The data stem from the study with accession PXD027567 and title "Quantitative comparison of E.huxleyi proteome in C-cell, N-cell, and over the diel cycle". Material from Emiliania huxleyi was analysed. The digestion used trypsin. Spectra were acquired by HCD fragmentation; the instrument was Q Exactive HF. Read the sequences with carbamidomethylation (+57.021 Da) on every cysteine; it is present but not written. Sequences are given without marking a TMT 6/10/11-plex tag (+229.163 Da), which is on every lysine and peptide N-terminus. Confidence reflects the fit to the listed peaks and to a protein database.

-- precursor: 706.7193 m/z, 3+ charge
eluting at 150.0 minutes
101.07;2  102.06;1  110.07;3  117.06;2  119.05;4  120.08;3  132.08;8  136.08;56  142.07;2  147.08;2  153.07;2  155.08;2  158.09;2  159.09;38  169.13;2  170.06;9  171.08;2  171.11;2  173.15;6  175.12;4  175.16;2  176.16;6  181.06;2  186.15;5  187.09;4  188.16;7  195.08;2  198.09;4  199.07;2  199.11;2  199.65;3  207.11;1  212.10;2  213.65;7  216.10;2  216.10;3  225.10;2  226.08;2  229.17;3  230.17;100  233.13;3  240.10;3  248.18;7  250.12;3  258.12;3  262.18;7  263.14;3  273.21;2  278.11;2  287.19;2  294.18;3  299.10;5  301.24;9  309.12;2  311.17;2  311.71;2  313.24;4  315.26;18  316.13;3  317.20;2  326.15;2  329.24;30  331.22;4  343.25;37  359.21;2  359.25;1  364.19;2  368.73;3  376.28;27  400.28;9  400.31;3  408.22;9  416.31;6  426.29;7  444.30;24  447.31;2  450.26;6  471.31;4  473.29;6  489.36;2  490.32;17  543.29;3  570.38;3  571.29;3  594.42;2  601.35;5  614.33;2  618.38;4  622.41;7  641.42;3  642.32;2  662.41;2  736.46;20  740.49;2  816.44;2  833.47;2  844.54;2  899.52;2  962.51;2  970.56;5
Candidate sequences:
1. VPPVNYAWEQSQNK, 0.99
PTMs: only the fixed ones
Chemical formula: C91[13C]8H150N22[15N]2O27
Calculated mass: 2117.1311 Da
Mass error: +2.3 ppm
Bond coverage: 11 of 13
Protein match: Uncharacterized protein (EHUX00137_LOCUS46142, A0A6U8L9B7)
Order not fixed by the main ion series: P3-V4, Q10-S11
Peak assignments: y1 376.28, y2 490.32, y3 618.38, y5 833.47, y6 962.51, b1 329.24, b2 426.29, b4 622.41, b5 736.46, b6 899.52, b7 970.56, y1-NH3 359.25, y2-NH3 473.29, y3-NH3 601.35, y5-NH3 816.44, a1 301.24, a4 594.42, int(PPV) 294.18, int(PVN) 311.17, int(PPVN) 408.22, int(PPVNY) 571.29, int(PPVNYA) 642.32, imm(Q) 101.07, imm(E) 102.06, imm(Y) 136.08, imm(W) 159.09, intact tag 230.17